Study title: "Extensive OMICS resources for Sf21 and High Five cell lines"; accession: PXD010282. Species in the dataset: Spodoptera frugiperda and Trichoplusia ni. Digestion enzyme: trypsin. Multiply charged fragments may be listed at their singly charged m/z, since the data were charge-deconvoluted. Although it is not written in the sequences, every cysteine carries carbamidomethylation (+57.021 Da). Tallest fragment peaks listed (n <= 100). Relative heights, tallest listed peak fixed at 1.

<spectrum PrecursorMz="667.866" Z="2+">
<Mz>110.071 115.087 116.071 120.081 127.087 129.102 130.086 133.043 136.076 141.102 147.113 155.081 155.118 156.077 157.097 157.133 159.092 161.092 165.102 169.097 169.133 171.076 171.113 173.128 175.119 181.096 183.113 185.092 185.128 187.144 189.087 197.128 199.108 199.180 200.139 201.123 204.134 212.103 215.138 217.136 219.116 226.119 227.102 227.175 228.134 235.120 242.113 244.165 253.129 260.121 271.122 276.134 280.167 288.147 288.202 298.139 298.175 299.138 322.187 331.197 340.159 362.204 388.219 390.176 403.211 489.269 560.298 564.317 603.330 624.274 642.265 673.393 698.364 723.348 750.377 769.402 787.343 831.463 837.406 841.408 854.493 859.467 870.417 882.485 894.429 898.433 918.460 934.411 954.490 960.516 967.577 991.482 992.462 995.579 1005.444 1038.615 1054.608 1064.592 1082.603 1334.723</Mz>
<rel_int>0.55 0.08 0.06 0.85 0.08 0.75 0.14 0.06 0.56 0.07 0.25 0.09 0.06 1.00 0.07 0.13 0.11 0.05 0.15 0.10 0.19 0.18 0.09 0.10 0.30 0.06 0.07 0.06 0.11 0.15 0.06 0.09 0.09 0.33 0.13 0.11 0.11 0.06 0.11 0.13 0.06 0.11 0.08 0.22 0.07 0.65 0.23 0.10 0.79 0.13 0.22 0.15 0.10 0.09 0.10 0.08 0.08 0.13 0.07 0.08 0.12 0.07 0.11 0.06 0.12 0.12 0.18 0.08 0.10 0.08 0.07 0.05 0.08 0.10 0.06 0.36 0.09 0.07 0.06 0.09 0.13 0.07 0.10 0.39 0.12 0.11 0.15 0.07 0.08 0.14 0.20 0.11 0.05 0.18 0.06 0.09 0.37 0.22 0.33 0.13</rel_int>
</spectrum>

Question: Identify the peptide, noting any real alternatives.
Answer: MRPEIAALISPH - very strong, 99%

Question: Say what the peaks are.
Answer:
- y1, 156.077
- y2, 253.129
- y3, 340.159
- b2, 288.147
- b6, 698.364
- b7, 769.402
- b8, 882.485
- b9, 995.579
- b10, 1082.603
- y2-H2O, 235.120
- b2-NH3, 271.122
- b10-H2O, 1064.592
- a8, 854.493
- a9, 967.577
- a10, 1054.608
- prec, 1334.723
- internal ISP-H2O, 280.167
- internal ISP, 298.175
- H immonium, 110.071